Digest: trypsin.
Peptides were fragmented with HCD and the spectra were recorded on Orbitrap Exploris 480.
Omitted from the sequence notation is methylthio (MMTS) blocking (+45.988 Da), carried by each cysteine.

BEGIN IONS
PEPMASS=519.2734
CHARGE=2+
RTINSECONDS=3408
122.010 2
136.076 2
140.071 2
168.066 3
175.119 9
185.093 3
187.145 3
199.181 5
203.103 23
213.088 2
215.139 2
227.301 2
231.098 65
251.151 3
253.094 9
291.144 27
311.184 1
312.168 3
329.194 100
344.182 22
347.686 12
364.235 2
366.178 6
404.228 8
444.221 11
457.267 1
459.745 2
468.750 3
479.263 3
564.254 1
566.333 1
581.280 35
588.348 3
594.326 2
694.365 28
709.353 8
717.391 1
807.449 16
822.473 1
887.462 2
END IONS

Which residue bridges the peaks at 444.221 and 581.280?
It works out to 137.059, which fits histidine (H) (residue mass 137.059).

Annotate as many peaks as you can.
  329.194 y3
  231.098 b2
  581.280 y5
  694.365 y6
  291.144 y5++
  203.103 a2
  344.182 b3
  807.449 y7
  347.686 y6++
  444.221 y4
  175.119 y1
  253.094 internal-HD
  709.353 b6
  404.228 y7++
  366.178 internal-IHD
  312.168 y3-NH3
  251.151 internal-IH
  479.263 internal-IIHD
  468.750 y8++
  594.326 b5
  459.745 y8-H2O++
  364.235 internal-IIH
  213.088 b2-H2O
  564.254 y5-NH3
  457.267 b4
  311.184 y3-H2O
  566.333 a5

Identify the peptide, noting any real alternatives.
TEIIHDPGR
Probability correct: 99%

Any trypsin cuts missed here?
Count: 0.